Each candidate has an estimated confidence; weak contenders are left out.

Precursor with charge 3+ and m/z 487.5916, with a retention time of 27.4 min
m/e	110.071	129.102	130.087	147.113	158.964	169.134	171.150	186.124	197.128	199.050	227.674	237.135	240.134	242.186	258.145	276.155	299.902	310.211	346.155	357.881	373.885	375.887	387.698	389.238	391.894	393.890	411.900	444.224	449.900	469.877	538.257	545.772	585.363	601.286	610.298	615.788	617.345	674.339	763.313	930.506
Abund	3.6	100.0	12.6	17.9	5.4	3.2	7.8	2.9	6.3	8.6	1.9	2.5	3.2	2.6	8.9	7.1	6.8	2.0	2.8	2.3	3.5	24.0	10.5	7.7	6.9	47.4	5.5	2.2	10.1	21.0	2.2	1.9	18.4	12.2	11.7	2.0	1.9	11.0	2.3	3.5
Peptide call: LKEC[+57.0215]C[+57.0215]GKPVLEK [99%]
Modifications: carbamidomethylation on C4 and carbamidomethylation on C5
Elemental formula: C62H109N17O19S2
Calculated monoisotopic mass: 1459.7527 Da
Precursor error: +0.2 ppm
Share of listed intensity explained: 56%
Bonds covered: 8 of 11
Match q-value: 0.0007
Organism: Felis catus
Observed mass: 1459.753 Da
Residues whose order the peaks leave open: C5-K7, P8-V9
Peak annotations:
mz,ion
129.10,y1-H2O
585.36,y5
147.11,y1
130.09,y1-NH3
601.29,y10-H2O++
610.30,y10++
674.34,y11++
449.90,y11+++
258.15,y2-H2O
389.24,y3
276.16,y2
930.51,y8
346.16,int(C[+57.0215]GK)
242.19,b2
310.21,int(PVL)
545.77,y9++

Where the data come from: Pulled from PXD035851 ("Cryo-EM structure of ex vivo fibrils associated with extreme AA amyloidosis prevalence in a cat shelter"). The sample comes from Felis catus. Conditions of this sample: strain: domestic short hair; material: kidney; health: AA amyloidosis with renal failure; setting: animal shelter. Proteolytic enzyme: trypsin. The instrument in this experiment was Q Exactive; ions were fragmented by HCD.